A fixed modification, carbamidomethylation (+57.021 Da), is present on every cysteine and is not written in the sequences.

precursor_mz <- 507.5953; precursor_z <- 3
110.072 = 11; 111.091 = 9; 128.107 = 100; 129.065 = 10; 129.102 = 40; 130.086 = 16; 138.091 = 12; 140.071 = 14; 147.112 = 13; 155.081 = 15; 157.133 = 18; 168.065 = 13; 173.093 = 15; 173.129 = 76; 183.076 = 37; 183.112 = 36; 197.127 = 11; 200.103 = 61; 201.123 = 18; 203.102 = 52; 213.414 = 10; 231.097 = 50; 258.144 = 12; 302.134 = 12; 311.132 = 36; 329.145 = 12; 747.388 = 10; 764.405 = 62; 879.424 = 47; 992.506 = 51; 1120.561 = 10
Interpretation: VTEAQLDGFRQEK
Confidence in the match: 99%
Error: +0.7 ppm
Explained intensity: 51%
Cleavages seen: 6 of 12
Neutral mass: 1519.764 Da
Stretches of unproven order: V1-T2, E3-A4, G8-E12
Fragment assignments:
173.129 a2
764.405 y6
992.506 y8
879.424 y7
129.102 y1-H2O
311.132 int EAQ-H2O
183.112 b2-H2O
201.123 b2
130.086 y1-NH3
147.112 y1
329.145 int EAQ
302.134 int TEA
258.144 y2-H2O
1120.561 y9
747.388 y6-NH3

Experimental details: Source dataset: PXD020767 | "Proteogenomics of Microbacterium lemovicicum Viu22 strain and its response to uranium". The sample material stems from Microbacterium sp. LEw-1055. Experimental condition: strain: Viu22. The enzyme used for digestion was trypsin. Acquisition instrument: Q Exactive HF.